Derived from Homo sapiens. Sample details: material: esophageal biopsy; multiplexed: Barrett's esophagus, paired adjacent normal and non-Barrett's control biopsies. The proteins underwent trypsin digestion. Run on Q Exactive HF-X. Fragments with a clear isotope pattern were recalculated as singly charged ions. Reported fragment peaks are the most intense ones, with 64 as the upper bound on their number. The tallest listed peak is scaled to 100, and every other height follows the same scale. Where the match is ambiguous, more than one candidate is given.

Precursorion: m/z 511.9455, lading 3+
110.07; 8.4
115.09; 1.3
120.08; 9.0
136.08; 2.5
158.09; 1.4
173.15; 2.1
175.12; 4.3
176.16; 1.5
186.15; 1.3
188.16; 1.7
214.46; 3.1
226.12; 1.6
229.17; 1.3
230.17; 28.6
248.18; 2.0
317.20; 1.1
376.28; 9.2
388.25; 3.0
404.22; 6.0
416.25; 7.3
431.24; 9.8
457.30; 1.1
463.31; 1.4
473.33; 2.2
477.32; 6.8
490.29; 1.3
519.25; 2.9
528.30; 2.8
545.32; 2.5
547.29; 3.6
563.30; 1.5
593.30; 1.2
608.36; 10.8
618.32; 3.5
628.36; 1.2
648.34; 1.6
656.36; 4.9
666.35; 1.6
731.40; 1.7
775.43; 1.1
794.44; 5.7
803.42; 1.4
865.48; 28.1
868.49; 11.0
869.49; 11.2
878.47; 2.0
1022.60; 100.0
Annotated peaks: 230.17 = intact tag; 431.24 = b2+; 120.08 = Imm-F; 404.22 = y4+; 656.36 = b4+; 175.12 = y1+; 618.32 = y6+; 519.25 = y5+; 528.30 = b3+; 878.47 = y8+; 731.40 = y7+; 803.42 = b5+; 158.09 = y1-NH3+; 628.36 = a4+; 317.20 = b1+; 775.43 = a5+
Proposed peptides:
* [TMT6plex]-SNPQFIVDGATR [0.99]
Mods: a TMT 6/10/11-plex tag on the N-terminus | Theoretical neutral mass: 1532.8150 Da | Cleavages seen: 9 of 11 | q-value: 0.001 | Observed mass: 1532.815 Da